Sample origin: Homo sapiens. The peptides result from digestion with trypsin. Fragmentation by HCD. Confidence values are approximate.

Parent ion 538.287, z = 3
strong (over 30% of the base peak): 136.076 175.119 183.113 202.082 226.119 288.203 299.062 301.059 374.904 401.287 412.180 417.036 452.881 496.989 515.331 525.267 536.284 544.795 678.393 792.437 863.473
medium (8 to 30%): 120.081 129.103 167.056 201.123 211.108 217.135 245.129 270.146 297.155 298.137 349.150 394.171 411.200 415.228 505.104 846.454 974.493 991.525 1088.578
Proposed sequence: [-17.0265]-QVSNLPQANYNLLR
Confidence in the match: 0.99
Mods: cyclisation to pyroglutamate on the N-terminus
Elemental formula: C71H113N21O22
Share of listed intensity explained: 67%
Cleavages seen: 12 of 13
Protein: Rho GTPase-activating protein 22 (ARHGAP22, Q7Z5H3)
Organism: Homo sapiens
Order taken from the database: Q1-V2
Peak assignments:
  136.076 imm(Y)
  175.119 y1
  183.113 a2
  202.082 int(SN)
  211.108 b2
  226.119 int(PQ)
  270.146 a3
  288.203 y2
  297.155 int(PQA)
  298.137 b3
  349.150 int(ANY)
  394.171 b4-H2O
  401.287 y3
  411.200 int(PQAN)
  412.180 b4
  515.331 y4
  525.267 b5
  536.284 y9-NH3++
  544.795 y9++
  678.393 y5
  792.437 y6
  846.454 y7-NH3
  863.473 y7
  991.525 y8
  1088.578 y9